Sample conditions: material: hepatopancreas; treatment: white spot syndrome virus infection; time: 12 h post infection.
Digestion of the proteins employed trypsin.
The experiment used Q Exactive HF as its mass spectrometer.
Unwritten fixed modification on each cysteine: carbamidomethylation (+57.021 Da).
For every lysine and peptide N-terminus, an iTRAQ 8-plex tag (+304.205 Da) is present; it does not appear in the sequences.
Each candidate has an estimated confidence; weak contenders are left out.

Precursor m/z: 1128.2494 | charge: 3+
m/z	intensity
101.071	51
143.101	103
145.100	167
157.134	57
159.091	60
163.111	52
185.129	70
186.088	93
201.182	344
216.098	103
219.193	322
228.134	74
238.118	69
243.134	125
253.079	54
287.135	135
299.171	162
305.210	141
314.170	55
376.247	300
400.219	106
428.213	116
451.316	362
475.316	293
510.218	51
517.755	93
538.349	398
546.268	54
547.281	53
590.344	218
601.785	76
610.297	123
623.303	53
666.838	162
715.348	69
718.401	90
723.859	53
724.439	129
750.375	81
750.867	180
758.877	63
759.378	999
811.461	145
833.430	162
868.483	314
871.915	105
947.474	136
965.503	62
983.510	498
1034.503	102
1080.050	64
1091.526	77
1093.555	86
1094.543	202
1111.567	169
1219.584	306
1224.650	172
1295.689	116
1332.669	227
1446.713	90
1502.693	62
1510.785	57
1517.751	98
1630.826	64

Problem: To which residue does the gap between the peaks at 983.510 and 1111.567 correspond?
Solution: Difference 128.057, in line with glutamine (Q) (residue mass 128.059).

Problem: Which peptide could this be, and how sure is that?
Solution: AVDQDNSGQINALELSQALQN(deam)GSWSK (99%)

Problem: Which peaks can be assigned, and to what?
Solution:
| m/z | ion |
|---|---|
| 983.510 | y6 |
| 538.349 | y2 |
| 451.316 | y1 |
| 868.483 | y5 |
| 1219.584 | b9 |
| 376.247 | b1 |
| 475.316 | b2 |
| 1332.669 | b10 |
| 590.344 | b3 |
| 1094.543 | y7-NH3 |
| 1224.650 | y8 |
| 1111.567 | y7 |
| 299.171 | int GQI |
| 833.430 | b5 |
| 811.461 | y4 |
| 305.210 | cleaved tag |
| 947.474 | b6 |
| 287.135 | int SQA |
| 243.134 | int LE |
| 428.213 | int NALE |
| 1295.689 | y9 |
| 400.219 | int LSQA |
| 216.098 | int SQ |
| 1034.503 | b7 |
| 1517.751 | b12 |
| 186.088 | int GQ |
| 718.401 | b4 |
| 1446.713 | b11 |
| 1093.555 | y7-H2O |
| 1091.526 | b8 |
| 228.134 | int IN |
| 185.129 | int AL |
| 1630.826 | b13 |
| 965.503 | y6-H2O |
| 159.091 | Imm-W |
| 157.134 | int AL-CO |
| 1510.785 | y11 |
| 314.170 | int ALE |
| 547.281 | y7-H2O²⁺ |
| 101.071 | Imm-Q |

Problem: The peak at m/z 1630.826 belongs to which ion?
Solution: Assignment for m/z 1630.826: b13, i.e. the first 13 residues (AVDQDNSGQINAL), charge 1+.

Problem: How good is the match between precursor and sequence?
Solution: +0.1 ppm, based on a calculated m/z of 1128.2493.